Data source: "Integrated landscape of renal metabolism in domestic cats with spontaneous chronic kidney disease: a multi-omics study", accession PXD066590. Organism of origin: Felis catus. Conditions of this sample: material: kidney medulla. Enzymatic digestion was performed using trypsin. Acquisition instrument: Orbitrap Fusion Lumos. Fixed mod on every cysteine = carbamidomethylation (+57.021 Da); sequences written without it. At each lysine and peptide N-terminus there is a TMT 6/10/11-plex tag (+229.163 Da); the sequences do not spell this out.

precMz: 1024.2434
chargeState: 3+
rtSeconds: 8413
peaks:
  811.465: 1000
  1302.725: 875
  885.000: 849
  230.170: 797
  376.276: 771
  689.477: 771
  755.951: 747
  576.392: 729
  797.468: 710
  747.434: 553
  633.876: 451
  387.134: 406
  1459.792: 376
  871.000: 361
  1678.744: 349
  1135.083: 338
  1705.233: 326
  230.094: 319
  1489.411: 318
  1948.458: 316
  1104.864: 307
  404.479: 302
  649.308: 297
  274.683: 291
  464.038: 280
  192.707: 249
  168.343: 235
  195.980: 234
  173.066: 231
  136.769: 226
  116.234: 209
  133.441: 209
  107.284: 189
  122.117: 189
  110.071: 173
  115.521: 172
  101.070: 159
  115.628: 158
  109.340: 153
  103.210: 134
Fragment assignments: 376.276 is y(1) +K, 576.392 is y(3) +TV, 689.477 is y(4) +L, 1302.725 is y(9), 633.876 is b(9)^2+, 747.434 is b(11)^2+ +LN, 811.465 is b(12)^2+ +Q, 885.000 is b(13)^2+ +F, 1135.083 is b(17)^2+, 387.134 is int PCE, 101.070 is imm. Q, 230.170 is cleaved tag
Proposed sequence: LSQERPNVLLNQFPCENLLTVK, probability 90%
PTMs: only the fixed ones
Molecular formula: C131[13C]8H230N34[15N]2O39S
Theoretical neutral mass: 3069.7051 Da
Explained intensity: 49%
Backbone bonds with an ion: 8 of 21
Precursor neutral mass: 3069.708 Da